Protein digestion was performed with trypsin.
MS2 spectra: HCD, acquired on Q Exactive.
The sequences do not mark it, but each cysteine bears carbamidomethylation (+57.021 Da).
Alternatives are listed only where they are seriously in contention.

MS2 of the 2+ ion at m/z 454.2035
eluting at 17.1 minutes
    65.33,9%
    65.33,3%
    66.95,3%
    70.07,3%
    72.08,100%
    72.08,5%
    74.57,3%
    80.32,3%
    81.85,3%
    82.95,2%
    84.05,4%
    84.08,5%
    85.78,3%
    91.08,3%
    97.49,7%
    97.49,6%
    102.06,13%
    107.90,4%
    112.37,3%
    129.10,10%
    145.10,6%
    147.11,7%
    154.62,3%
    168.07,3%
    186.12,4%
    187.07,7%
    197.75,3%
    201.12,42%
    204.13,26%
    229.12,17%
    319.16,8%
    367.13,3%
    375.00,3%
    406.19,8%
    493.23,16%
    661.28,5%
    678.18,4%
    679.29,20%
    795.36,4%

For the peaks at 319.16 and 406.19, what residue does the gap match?
Observed difference: 87.03. Matching residue: serine (S). Residue mass: 87.03.

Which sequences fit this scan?
* VEGESSDGK [confident]

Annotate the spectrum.
147.11 (y(1)), 204.13 (y(2)), 319.16 (y(3)), 406.19 (y(4)), 493.23 (y(5)), 679.29 (y(7)), 229.12 (b(2)), 129.10 (y(1)-H2O), 186.12 (y(2)-H2O), 661.28 (y(7)-H2O), 201.12 (a(2)), 187.07 (internal-EG), 72.08 (imm. V), 84.05 (imm. E-H2O), 84.08 (imm. K-NH3), 102.06 (imm. E)

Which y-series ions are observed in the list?
y1, y2, y3, y4, y5 and y7.

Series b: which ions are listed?
b2.

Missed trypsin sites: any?
Zero.